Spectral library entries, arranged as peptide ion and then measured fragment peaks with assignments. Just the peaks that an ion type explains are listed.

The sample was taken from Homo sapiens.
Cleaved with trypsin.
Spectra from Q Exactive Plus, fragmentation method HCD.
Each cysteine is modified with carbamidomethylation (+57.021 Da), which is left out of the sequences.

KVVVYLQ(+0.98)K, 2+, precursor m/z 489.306
[72.081, 37] = immonium V
[84.081, 80] = immonium K-NH3
[86.097, 92] = immonium L/I
[101.107, 7] = a1
[129.102, 100] = y1-H2O
[130.086, 16] = y1-NH3
[136.075, 12] = immonium Y
[147.112, 27] = y1
[211.143, 6] = b2-NH3
[228.169, 4] = b2
[258.144, 9] = y2-H2O
[276.153, 8] = y2
[362.206, 8] = int. VVY
[389.238, 9] = y3
[475.290, 5] = int. VVYL
[480.795, 4] = parent-NH3++
[552.302, 10] = y4
[651.370, 8] = y5
[750.436, 26] = y6
[849.505, 11] = y7
Assignment confidence: near certain

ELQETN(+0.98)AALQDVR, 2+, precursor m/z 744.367
[157.132, 13] = int. AL-CO
[175.118, 46] = y1
[185.127, 16] = int. AL
[213.085, 14] = int. ET-H2O
[215.138, 56] = a2
[217.080, 8] = int. TN(+0.98)
[225.122, 30] = b2-H2O
[230.112, 12] = int. QE-CO
[231.096, 21] = int. ET
[240.097, 10] = int. QE-H2O
[242.148, 19] = int. LQ
[243.132, 16] = b2
[258.108, 40] = int. QE
[274.186, 91] = y2
[343.160, 9] = int. QDV
[353.180, 48] = b3-H2O
[371.191, 20] = b3
[389.210, 15] = y3
[482.225, 11] = b4-H2O
[500.243, 9] = y4-NH3
[517.271, 25] = y4
[583.261, 10] = b5-H2O
[614.298, 23] = y11-H2O++
[630.354, 32] = y5
[701.393, 70] = y6
[772.427, 70] = y7
[887.453, 100] = y8
[988.498, 94] = y9
[1099.530, 14] = b10
[1117.542, 50] = y10
[1228.578, 10] = y11-NH3
[1245.595, 14] = y11
Assignment confidence: near certain

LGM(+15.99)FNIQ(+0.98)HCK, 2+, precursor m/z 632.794
[110.071, 19] = immonium H
[120.081, 57] = immonium F
[129.102, 100] = y1-H2O
[130.086, 35] = y1-NH3
[143.117, 26] = a2
[147.112, 61] = y1
[171.112, 53] = b2
[254.149, 32] = b3-CH4SO
[307.143, 89] = y2
[318.147, 53] = b3
[444.200, 82] = y3
[474.221, 21] = y7++
[515.739, 28] = y8-CH4SO++
[544.250, 51] = y9-CH4SO++
[547.740, 25] = y8++
[555.233, 25] = y4-H2O
[573.243, 61] = y4
[576.251, 38] = y9++
[600.794, 51] = parent-CH4SO++
[686.327, 49] = y5
[783.346, 17] = y6-NH3
[800.369, 83] = y6
[947.438, 93] = y7
[1087.491, 21] = y9-CH4SO
[1151.496, 15] = y9
Assignment confidence: near certain

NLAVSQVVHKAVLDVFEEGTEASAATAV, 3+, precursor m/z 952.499
[200.139, 86] = a2
[201.123, 24] = int. LD-CO
[228.134, 100] = b2
[229.117, 13] = int. LD
[271.176, 13] = a3
[277.118, 13] = int. FE
[290.171, 14] = y3
[299.171, 89] = b3
[398.242, 29] = b4
[414.241, 16] = y5-H2O
[623.872, 15] = b12++
[712.404, 18] = b7
[737.922, 28] = b14++
[787.463, 22] = b15++
[811.456, 13] = b8
[860.993, 18] = b16++
[925.511, 28] = b17++
[948.527, 14] = b9
[990.030, 27] = b18++
[1018.547, 31] = b19++
[1060.067, 26] = b20-H2O++
[1060.563, 38] = b20-NH3++
[1069.066, 13] = b20++
[1069.571, 28] = b20++ isotope
[1124.578, 14] = b21-H2O++
[1133.584, 31] = b21++
[1169.099, 14] = b22++
[1203.620, 27] = b23-H2O++
[1212.620, 14] = b23++
[1239.630, 16] = b24-NH3++
[1246.742, 16] = b12
[1474.859, 15] = b14
Assignment confidence: near certain

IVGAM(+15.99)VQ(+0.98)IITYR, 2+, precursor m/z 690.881
[136.075, 41] = immonium Y
[175.118, 33] = y1
[185.164, 100] = a2
[213.158, 31] = b2
[228.132, 15] = int. VGA
[270.179, 23] = b3
[276.099, 24] = int. GAM(+15.99)
[375.165, 17] = int. VGAM(+15.99)
[439.226, 23] = y3
[552.311, 35] = y4
[665.395, 36] = y5
[794.435, 61] = y6
[893.504, 46] = y7
[976.541, 23] = y8-CH4SO
[1040.533, 14] = y8
[1104.599, 66] = y10-CH4SO
[1168.597, 33] = y10
Assignment confidence: near certain